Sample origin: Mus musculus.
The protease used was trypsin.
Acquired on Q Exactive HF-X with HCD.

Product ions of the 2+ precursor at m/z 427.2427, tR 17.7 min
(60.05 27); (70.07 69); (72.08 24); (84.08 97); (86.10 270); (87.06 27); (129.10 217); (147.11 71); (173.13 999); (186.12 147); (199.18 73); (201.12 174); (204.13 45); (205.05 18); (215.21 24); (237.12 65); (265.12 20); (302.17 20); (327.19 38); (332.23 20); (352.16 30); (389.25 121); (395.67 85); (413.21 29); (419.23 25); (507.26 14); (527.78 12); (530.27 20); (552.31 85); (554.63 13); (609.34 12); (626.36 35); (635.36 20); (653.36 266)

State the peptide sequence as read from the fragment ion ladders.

The precursor m/z of 427.2427 at charge 2+ translates to a neutral mass of 852.471 Da.

For the y series, read from the C-terminus and start from water plus a proton (19.018):
y1 147.11: +128.09 = K
y2 204.13: +57.02 = G
y3 332.23: +128.10 = K
y4 389.25: +57.02 = G
y5 552.31: +163.06 = Y
y6 653.36: +101.05 = T
Going from the last y ion to the whole peptide (MH+): 200.12 = maybe L/I + S, or T + V; order not shown

For the b series, read from the N-terminus and start from a proton (1.007):
b2 201.12: +200.11 = maybe L/I + S, or T + V; order not shown
b3 302.17: +101.05 = T

Together the steps give [gap 200.11]TYGKGK, with each open stretch written as its mass.

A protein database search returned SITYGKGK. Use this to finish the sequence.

The gap of 200.11 is SI, calculated 200.116.
Calculated mass 852.471 Da; observed 852.471 Da.

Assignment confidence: 0.99
Peak assignments: a1 at 60.05, K-NH3 immonium at 84.08, L/I immonium at 86.10, y1-H2O at 129.10, y1 at 147.11, a2 at 173.13, y2-H2O at 186.12, b2 at 201.12, y2 at 204.13, int. TY-CO at 237.12, int. TY at 265.12, b3 at 302.17, y6^2 at 327.19, y3 at 332.23, y4 at 389.25, y5 at 552.31, y6-H2O at 635.36, y6 at 653.36